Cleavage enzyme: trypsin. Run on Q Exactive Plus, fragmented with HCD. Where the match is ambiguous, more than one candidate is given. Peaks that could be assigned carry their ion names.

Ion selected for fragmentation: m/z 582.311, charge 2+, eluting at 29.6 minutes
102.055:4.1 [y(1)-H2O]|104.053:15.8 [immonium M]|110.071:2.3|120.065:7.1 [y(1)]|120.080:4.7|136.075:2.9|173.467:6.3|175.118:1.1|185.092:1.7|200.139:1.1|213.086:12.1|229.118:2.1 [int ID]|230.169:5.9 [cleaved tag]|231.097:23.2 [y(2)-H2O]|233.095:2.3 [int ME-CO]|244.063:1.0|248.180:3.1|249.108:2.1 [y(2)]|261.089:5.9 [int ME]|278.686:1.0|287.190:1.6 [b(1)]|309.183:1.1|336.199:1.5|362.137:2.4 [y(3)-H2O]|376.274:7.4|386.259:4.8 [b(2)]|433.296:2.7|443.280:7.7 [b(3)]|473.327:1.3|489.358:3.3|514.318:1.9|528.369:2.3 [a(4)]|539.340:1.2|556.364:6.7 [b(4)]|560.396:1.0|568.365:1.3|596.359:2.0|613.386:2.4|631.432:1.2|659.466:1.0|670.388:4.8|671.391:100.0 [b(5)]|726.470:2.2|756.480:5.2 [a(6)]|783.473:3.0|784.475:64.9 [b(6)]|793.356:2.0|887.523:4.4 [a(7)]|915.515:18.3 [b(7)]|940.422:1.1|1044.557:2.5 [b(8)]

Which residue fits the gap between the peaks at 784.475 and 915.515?
For a gap of 131.040, the match is methionine (M), with residue mass 131.040.

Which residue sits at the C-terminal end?
T (threonine).

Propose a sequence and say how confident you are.
  (tmt)-GVGIDLMET (confidence 99%)

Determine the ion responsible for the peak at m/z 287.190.
The annotation at m/z 287.190 is b(1), which stands for the first residue (G), charge 1+.

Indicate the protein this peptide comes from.
Queuine tRNA-ribosyltransferase catalytic subunit 1 (CTHT_0038050, G0S897, Chaetomium thermophilum), residues 742 to 750.